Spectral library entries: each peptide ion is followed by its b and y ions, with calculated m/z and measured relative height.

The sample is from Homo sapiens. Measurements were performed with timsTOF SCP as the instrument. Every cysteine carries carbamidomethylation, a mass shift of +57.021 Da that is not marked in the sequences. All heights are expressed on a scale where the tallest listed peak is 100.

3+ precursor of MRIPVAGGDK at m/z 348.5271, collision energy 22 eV
MZ 262.140 INT 51.1 y(2)
MZ 288.149 INT 50.0 b(2)
MZ 319.161 INT 39.8 y(3)
MZ 376.183 INT 76.7 y(4)
MZ 391.721 INT 100.0 b(8)++
MZ 401.233 INT 39.8 b(3)
MZ 447.220 INT 71.6 y(5)
MZ 456.767 INT 77.8 y(9)++
MZ 498.286 INT 35.2 b(4)
MZ 597.354 INT 12.5 b(5)

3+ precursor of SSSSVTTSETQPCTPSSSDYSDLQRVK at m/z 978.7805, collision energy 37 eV
MZ 402.282 INT 8.1 y(3)
MZ 448.204 INT 100.0 b(5)
MZ 549.251 INT 86.3 b(6)
MZ 562.291 INT 83.9 y(9)++
MZ 643.425 INT 43.6 y(5)
MZ 649.323 INT 89.5 y(11)++
MZ 650.299 INT 50.8 b(7)
MZ 692.839 INT 36.3 y(12)++
MZ 737.331 INT 48.4 b(8)
MZ 741.365 INT 8.9 y(13)++
MZ 866.374 INT 44.4 b(9)
MZ 920.431 INT 87.9 y(16)++
MZ 967.421 INT 29.8 b(10)
MZ 984.460 INT 63.7 y(17)++
MZ 1034.984 INT 91.9 y(18)++
MZ 1095.480 INT 56.4 b(11)
MZ 1099.505 INT 50.0 y(19)++
MZ 1143.021 INT 91.1 y(20)++
MZ 1244.069 INT 59.7 y(22)++
MZ 1380.635 INT 48.4 y(25)++
MZ 1453.611 INT 45.2 b(14)

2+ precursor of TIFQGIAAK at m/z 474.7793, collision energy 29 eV
MZ 289.187 INT 41.0 y(3)
MZ 362.207 INT 26.3 b(3)
MZ 402.271 INT 30.0 y(4)
MZ 459.293 INT 56.6 y(5)
MZ 490.266 INT 17.4 b(4)
MZ 547.287 INT 21.7 b(5)
MZ 587.351 INT 56.1 y(6)
MZ 734.420 INT 100.0 y(7)
MZ 847.504 INT 9.6 y(8)

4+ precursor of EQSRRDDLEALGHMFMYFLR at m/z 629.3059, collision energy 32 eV
MZ 435.271 INT 61.7 y(3)
MZ 444.202 INT 44.7 b(7)++
MZ 572.775 INT 3.6 y(8)++
MZ 598.335 INT 43.1 y(4)
MZ 657.343 INT 39.9 b(5)
MZ 685.837 INT 100.0 b(12)++
MZ 729.375 INT 22.5 y(5)
MZ 754.366 INT 31.2 b(13)++
MZ 876.444 INT 47.0 y(6)
MZ 958.941 INT 51.4 b(16)++

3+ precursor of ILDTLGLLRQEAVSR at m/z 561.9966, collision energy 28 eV
MZ 342.202 INT 38.3 b(3)
MZ 443.250 INT 30.9 b(4)
MZ 564.828 INT 38.7 y(10)++
MZ 671.894 INT 57.1 y(12)++
MZ 729.407 INT 34.1 y(13)++
MZ 785.949 INT 100.0 y(14)++

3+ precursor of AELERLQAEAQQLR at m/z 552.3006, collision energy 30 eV
MZ 416.262 INT 37.3 y(3)
MZ 456.251 INT 100.0 b(8)++
MZ 544.320 INT 91.3 y(4)
MZ 599.315 INT 68.3 b(5)
MZ 606.844 INT 55.9 y(10)++
MZ 615.357 INT 66.5 y(5)
MZ 712.399 INT 49.1 b(6)
MZ 727.907 INT 73.3 y(12)++
MZ 744.400 INT 30.4 y(6)
MZ 792.429 INT 52.2 y(13)++
MZ 815.437 INT 32.3 y(7)

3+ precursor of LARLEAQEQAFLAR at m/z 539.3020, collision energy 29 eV
MZ 253.658 INT 39.7 y(4)++
MZ 359.240 INT 87.8 y(3)
MZ 391.730 INT 64.5 b(7)++
MZ 417.727 INT 53.3 y(7)++
MZ 454.314 INT 58.9 b(4)
MZ 456.251 INT 78.5 b(8)++
MZ 506.309 INT 46.3 y(4)
MZ 520.280 INT 61.2 b(9)++
MZ 555.799 INT 51.9 b(10)++
MZ 577.346 INT 100.0 y(5)
MZ 583.356 INT 41.6 b(5)
MZ 654.393 INT 95.3 b(6)
MZ 705.404 INT 81.8 y(6)
MZ 716.389 INT 43.5 y(12)++
MZ 782.452 INT 54.7 b(7)
MZ 834.447 INT 44.4 y(7)
MZ 911.495 INT 43.0 b(8)
MZ 1033.542 INT 34.6 y(9)
MZ 1039.553 INT 26.2 b(9)

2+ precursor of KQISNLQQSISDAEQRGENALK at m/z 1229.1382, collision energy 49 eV
MZ 445.277 INT 41.7 y(4)
MZ 457.277 INT 100.0 b(4)
MZ 631.341 INT 49.5 y(6)
MZ 812.462 INT 51.5 b(7)
MZ 940.521 INT 40.8 b(8)
MZ 1115.580 INT 27.2 y(10)
MZ 1230.607 INT 97.1 y(11)

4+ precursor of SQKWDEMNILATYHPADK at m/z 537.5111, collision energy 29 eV
MZ 262.140 INT 33.1 y(2)
MZ 333.177 INT 51.3 y(3)
MZ 344.193 INT 51.3 b(3)
MZ 365.680 INT 47.2 y(6)++
MZ 387.674 INT 26.8 b(6)++
MZ 416.203 INT 46.5 y(7)++
MZ 430.230 INT 100.0 y(4)
MZ 451.722 INT 32.0 y(8)++
MZ 453.195 INT 43.9 b(7)++
MZ 508.264 INT 22.3 y(9)++
MZ 510.216 INT 31.6 b(8)++
MZ 530.272 INT 41.3 b(4)
MZ 567.289 INT 45.7 y(5)
MZ 621.828 INT 41.3 y(11)++
MZ 645.299 INT 26.0 b(5)
MZ 730.352 INT 32.0 y(6)
MZ 751.869 INT 35.3 y(13)++
MZ 774.342 INT 44.2 b(6)
MZ 831.400 INT 23.4 y(7)
MZ 902.422 INT 35.7 y(15)++
MZ 902.437 INT 29.7 y(8)
MZ 905.382 INT 31.6 b(7)
MZ 1015.521 INT 18.2 y(9)
MZ 1019.425 INT 18.6 b(8)
MZ 1128.605 INT 3.3 y(10)